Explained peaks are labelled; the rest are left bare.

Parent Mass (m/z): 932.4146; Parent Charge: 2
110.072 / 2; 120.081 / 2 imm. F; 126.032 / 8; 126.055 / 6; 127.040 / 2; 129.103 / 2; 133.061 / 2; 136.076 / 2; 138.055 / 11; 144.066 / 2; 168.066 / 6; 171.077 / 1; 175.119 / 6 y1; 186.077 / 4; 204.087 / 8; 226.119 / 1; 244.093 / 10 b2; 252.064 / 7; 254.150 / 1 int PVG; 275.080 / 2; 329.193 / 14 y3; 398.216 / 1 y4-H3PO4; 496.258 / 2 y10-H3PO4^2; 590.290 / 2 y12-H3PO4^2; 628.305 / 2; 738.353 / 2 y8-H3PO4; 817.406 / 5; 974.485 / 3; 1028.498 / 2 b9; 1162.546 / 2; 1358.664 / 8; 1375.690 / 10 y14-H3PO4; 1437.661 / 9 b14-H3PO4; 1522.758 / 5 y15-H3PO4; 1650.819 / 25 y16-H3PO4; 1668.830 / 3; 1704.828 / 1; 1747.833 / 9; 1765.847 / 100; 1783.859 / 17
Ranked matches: {"DQFPVGMPRPGGES(+79.97)PGR": 0.99}
Mods: phosphorylation on S14; Chemical formula: C76H119N24O27PS; Explained intensity: 29%; Taxon: Exaiptasia diaphana; Precursor neutral mass: 1862.815 Da

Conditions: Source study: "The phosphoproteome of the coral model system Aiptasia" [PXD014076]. Taxon: Exaiptasia diaphana. Recorded for this sample: material: whole anemones; extract: TiO2 phosphopeptide enrichment after high pH fractionation. Enzyme: trypsin. Fragment peaks have been charge-reduced to 1+ wherever their charge could be determined.